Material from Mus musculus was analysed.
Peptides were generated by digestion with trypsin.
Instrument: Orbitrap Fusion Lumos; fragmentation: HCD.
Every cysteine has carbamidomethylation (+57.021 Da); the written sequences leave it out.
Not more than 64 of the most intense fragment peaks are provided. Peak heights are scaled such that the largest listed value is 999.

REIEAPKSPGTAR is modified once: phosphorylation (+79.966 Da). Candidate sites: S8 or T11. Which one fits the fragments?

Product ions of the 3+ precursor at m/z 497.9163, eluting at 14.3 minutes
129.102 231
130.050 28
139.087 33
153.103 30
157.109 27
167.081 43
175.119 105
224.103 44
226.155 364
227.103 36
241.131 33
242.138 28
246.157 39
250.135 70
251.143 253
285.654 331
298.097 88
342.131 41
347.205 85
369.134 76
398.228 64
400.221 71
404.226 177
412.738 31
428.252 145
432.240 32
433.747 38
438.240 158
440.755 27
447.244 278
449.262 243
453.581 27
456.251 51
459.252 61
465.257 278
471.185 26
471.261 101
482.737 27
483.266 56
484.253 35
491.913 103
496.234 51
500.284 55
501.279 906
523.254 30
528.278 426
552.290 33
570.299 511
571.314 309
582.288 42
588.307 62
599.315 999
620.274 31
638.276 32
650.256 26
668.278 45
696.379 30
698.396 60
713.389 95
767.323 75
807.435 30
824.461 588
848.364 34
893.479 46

Localized to S8: REIEAPKS[Phospho]PGTAR. y5^2 at 251.143, y3 at 347.205 and y5 at 501.279: consistent with S8, not with T11.

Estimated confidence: 0.99
Assignments: 157.109 [y1-18]; 175.119 [y1]; 226.155 [PK internal]; 242.138 [y5-18^2]; 246.157 [y2]; 251.143 [y5^2]; 285.654 [y6-98^2]; 347.205 [y3]; 398.228 [y8-98^2]; 404.226 [y4]; 412.738 [b7^2]; 433.747 [y9-98^2]; 447.244 [b8-98^2]; 465.257 [p-98^3]; 482.737 [y9^2]; 483.266 [y5-18]; 484.253 [y5-17]; 491.913 [p-18^3]; 496.234 [b8^2]; 500.284 [a4]; 501.279 [y5]; 528.278 [b4]; 570.299 [y6-98]; 582.288 [b5-17]; 599.315 [b5]; 668.278 [y6]; 698.396 [y7-98]; 807.435 [b7-17]; 824.461 [b7]; 893.479 [b8-98]